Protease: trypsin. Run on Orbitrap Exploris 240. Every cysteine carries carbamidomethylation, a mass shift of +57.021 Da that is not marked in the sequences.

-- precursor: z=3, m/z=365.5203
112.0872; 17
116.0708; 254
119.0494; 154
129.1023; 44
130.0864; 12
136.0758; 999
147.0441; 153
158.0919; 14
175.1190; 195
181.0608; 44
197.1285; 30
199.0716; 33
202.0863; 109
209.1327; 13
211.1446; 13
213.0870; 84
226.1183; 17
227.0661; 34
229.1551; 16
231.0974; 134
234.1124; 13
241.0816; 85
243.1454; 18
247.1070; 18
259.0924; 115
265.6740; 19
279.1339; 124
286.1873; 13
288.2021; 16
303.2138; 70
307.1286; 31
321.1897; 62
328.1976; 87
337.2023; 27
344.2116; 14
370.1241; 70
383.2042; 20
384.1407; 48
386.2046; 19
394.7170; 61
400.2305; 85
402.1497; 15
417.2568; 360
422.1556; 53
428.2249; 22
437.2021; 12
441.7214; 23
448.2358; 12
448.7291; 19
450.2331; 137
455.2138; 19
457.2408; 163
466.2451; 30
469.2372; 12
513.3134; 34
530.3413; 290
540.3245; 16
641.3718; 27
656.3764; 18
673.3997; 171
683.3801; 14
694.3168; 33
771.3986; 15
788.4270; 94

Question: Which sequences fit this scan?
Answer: YE(+14.02)DE(+14.02)INKR, 90%

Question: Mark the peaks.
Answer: 175.1190 = y1 | 303.2138 = y2 | 417.2568 = y3 | 209.1327 = y3^2 | 530.3413 = y4 | 265.6740 = y4^2 | 673.3997 = y5 | 337.2023 = y5^2 | 788.4270 = y6 | 394.7170 = y6^2 | 466.2451 = y7^2 | 307.1286 = b2 | 422.1556 = b3 | 158.0919 = y1-NH3 | 286.1873 = y2-NH3 | 400.2305 = y3-NH3 | 513.3134 = y4-NH3 | 656.3764 = y5-NH3 | 328.1976 = y5-H2O^2 | 771.3986 = y6-NH3 | 386.2046 = y6-NH3^2 | 457.2408 = y7-H2O^2 | 279.1339 = a2 | 231.0974 = internal E(+14.02)D-CO | 241.0816 = internal E(+14.02)D-H2O | 243.1454 = internal NK | 259.0924 = internal E(+14.02)D | 384.1407 = internal E(+14.02)DE(+14.02)-H2O | 402.1497 = internal E(+14.02)DE(+14.02) | 112.0872 = imm. R-NH3 | 136.0758 = imm. Y

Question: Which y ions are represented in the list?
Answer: y1, y2, y3, y4, y5, y6 and y7.